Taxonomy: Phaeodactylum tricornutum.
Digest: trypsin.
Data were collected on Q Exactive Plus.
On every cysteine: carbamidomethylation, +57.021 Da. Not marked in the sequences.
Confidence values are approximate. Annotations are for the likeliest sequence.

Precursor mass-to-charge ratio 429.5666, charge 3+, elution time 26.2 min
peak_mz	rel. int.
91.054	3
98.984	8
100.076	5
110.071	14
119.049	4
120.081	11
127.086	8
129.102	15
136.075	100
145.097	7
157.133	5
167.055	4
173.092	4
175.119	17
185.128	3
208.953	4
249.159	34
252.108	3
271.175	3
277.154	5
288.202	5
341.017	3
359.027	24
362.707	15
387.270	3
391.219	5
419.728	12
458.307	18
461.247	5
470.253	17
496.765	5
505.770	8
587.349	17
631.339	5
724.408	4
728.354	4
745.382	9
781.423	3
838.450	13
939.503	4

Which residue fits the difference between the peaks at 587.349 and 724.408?
The two peaks differ by 137.059; this matches histidine (H), residue mass 137.059.

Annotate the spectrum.
175.119 → y1
288.202 → y2
458.307 → y4
587.349 → y5
724.408 → y6
362.707 → y6^2
781.423 → y7
391.219 → y7^2
838.450 → y8
419.728 → y8^2
939.503 → y9
470.253 → y9^2
505.770 → y10^2
277.154 → b2
271.175 → y2-17
461.247 → y9-18^2
496.765 → y10-18^2
249.159 → a2
145.097 → int(AT-28)
157.133 → int(LA-28)
173.092 → int(AT)
185.128 → int(LA)
252.108 → int(GGH)
110.071 → immonium H
136.075 → immonium Y

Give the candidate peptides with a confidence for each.
YLATGGHEGILR (99%)

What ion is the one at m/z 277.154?
That's b2 at m/z 277.154, in other words the first 2 residues (YL), charge 1+.

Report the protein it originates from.
Serine-threonine kinase receptor-associated protein (PHATRDRAFT_29212, B7G5M1), residues 120 to 131.

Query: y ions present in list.
y1, y2, y4, y5, y6, y7, y8, y9 and y10.